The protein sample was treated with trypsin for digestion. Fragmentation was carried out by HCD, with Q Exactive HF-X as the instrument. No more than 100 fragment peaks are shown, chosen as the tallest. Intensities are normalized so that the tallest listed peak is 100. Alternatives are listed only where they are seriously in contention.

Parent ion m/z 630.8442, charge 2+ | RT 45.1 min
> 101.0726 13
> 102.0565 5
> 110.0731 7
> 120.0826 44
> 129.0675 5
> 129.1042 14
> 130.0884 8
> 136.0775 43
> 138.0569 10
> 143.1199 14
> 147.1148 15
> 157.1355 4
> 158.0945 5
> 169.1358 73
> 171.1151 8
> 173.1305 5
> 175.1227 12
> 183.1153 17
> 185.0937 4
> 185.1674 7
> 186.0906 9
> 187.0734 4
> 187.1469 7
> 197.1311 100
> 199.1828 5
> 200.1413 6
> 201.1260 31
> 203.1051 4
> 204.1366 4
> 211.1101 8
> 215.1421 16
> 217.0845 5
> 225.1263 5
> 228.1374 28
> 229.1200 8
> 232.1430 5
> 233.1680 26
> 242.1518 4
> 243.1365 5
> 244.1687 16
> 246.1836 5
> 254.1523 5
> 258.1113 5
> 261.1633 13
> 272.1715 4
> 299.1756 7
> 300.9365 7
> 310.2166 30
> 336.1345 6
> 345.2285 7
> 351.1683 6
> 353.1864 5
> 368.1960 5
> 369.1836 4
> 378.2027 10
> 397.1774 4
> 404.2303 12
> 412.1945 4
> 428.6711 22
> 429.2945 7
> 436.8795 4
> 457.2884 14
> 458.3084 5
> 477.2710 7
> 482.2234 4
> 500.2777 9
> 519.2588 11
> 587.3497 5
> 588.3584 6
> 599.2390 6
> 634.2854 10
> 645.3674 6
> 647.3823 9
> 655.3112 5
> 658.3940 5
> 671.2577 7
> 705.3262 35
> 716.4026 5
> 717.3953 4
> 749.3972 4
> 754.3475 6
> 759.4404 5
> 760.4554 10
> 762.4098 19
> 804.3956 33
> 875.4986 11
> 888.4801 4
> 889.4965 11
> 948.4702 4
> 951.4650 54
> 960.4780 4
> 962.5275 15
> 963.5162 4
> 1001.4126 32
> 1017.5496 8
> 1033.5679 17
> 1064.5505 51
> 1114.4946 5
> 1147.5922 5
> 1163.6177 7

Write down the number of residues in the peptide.
It contains 11 residues.

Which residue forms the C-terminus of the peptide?
It is arginine (R).

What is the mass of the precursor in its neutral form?
First m/z − 1.00728, then × 2: 1259.674 Da.

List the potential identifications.
PVIFVADDTQR (prob. 99%)

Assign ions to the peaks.
197.1311 [b2] | 169.1358 [a2] | 951.4650 [y8] | 1064.5505 [y9] | 120.0826 [immonium F] | 705.3262 [y6] | 804.3956 [y7] | 310.2166 [b3] | 457.2884 [b4] | 101.0726 [immonium Q] | 175.1227 [y1] | 404.2303 [y3] | 519.2588 [y4] | 634.2854 [y5] | 1163.6177 [y10] | 429.2945 [a4] | 158.0945 [y1-NH3]

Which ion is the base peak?
m/z 197.1311 is identified as b2, representing the first 2 residues (PV), charge 1+.

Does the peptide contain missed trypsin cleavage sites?
Missed cleavages: none.